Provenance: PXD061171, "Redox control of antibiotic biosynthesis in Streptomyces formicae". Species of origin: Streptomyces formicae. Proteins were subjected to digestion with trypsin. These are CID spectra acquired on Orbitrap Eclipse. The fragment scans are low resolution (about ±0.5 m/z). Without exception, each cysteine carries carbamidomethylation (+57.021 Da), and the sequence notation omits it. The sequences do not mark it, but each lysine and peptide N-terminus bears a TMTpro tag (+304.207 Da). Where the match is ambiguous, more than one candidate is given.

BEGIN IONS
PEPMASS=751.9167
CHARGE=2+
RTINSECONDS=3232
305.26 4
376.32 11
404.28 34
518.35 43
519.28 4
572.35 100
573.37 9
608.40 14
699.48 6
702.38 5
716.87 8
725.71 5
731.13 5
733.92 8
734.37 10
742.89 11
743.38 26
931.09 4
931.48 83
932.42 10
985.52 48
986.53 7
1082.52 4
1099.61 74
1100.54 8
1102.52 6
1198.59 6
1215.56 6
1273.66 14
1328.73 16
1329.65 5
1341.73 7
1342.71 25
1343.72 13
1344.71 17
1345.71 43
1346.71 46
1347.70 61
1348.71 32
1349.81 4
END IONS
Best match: VNPSNDGNIIR
P(correct): 99%
PTMs: only the fixed ones
Chemical formula: C57[13C]7H108N18[15N]2O21
Calculated mass: 1501.8173 Da
Matched intensity: 58%
Cleavages seen: 7 of 10
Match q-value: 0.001
Termini: one end was not made by the enzyme
Order not shown by the fragments: P3-S4, N5-D6, G7-N8
Assignments:
y(5): 572.35
y(9): 985.52
y(10) +N: 1099.61
b(1) +V: 404.28
b(2) +N: 518.35
b(4) +PS: 702.38
b(6) +ND: 931.48
b(8) +GN: 1102.52
b(9) +I: 1215.56
b(10) +I: 1328.73
y(10)-NH3: 1082.52
b(9)-NH3: 1198.59
a(1): 376.32
parent-H2O^2+: 742.89
b(2) iso1: 519.28
y(5) iso1: 573.37
b(6) iso1: 932.42
y(9) iso1: 986.53
y(10) iso1: 1100.54
b(10) iso1: 1329.65